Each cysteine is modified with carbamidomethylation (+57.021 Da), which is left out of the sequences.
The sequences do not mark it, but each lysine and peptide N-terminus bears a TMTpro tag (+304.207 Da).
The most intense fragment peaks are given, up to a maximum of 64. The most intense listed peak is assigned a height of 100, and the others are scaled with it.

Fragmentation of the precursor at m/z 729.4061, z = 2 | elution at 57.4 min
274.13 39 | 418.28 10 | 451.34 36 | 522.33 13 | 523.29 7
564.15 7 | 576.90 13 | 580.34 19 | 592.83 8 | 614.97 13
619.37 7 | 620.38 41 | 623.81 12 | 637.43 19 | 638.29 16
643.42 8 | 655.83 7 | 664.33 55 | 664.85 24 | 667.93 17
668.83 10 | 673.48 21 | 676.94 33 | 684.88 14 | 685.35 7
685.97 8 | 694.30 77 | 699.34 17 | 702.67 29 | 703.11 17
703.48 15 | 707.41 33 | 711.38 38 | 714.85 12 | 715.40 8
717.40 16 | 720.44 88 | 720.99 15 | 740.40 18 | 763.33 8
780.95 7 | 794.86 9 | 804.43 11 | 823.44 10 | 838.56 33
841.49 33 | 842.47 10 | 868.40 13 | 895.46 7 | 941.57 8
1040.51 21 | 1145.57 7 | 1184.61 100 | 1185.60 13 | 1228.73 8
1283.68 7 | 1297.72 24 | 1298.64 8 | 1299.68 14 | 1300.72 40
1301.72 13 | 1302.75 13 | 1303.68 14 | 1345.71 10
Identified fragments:
274.13  y2
418.28  b1
592.83  b9 2+
620.38  b3
715.40  b4-H2O
720.44  parent-H2O 2+
804.43  b5
838.56  y8
941.57  b6
1040.51  y10
1184.61  b9
1185.60  b9 iso1
1283.68  b10
First choice: ISDLAHGADVR
Conf.: 95%
Elemental formula: C56[13C]7H105N17[15N]2O20; Mass error: +1.2 ppm; Cleavages seen: 6 of 10; Neutral mass: 1456.798 Da

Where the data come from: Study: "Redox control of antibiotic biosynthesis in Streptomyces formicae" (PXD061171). Organism: Streptomyces formicae. Sample details: material: whole-cell biomass; medium: SFM agar; time: 5 days growth. Protease for the digest: trypsin. The fragmentation method was CID, and the measurements were made on Orbitrap Eclipse. Low-resolution MS/MS; allow 0.5 m/z on fragment masses.